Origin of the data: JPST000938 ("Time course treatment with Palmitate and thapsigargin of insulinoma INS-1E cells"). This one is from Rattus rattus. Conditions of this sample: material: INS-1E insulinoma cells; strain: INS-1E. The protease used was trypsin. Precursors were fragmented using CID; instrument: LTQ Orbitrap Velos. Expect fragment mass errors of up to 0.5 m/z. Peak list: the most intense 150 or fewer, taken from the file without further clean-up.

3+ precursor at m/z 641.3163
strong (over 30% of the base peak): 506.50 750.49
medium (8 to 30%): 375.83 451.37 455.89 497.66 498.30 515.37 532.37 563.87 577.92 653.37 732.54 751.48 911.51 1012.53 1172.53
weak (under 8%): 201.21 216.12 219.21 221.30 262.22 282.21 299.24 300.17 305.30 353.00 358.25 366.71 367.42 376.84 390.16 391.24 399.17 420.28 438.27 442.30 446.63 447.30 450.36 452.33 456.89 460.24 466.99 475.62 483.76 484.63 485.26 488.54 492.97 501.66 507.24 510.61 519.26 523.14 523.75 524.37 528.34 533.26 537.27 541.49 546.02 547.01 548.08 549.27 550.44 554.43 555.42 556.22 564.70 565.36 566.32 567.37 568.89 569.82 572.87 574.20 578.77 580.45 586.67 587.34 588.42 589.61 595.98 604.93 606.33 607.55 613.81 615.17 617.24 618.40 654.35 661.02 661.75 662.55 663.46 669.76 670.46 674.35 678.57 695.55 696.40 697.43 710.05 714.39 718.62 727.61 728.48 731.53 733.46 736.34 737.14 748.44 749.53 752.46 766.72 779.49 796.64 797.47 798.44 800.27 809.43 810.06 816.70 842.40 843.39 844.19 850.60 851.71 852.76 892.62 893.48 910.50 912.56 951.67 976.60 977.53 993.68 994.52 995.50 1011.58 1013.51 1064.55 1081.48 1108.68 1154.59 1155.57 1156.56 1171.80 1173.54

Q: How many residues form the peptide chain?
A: The peptide has 11 residues.

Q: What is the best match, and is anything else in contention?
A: (+304.21)-DEFTNTC(+57.02)PSDK(+304.21)
ID confidence: almost certain

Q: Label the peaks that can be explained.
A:
y4++: 375.83
b1+: 420.28
y1+: 451.37
y1+ isotope: 452.33
y5++: 455.89
y6++: 506.50
y7-H2O++: 554.43
y2+: 566.32
y2+ isotope: 567.37
b7-H2O++: 577.92
y8-H2O++: 604.93
y3+: 653.37
y3+ isotope: 654.35
b3+: 696.40
b3+ isotope: 697.43
y4-H2O+: 732.54
y4-H2O+ isotope: 733.46
y4+: 750.49
y4+ isotope: 751.48
b4+: 797.47
b4+ isotope: 798.44
y5+: 910.50
b5+: 911.51
b5+ isotope: 912.56
b6+: 1012.53
b6+ isotope: 1013.51
b7+: 1172.53
b7+ isotope: 1173.54

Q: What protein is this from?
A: Chloride intracellular channel protein 4 (Clic4, Q9Z0W7, Rattus norvegicus), residues 228 to 238.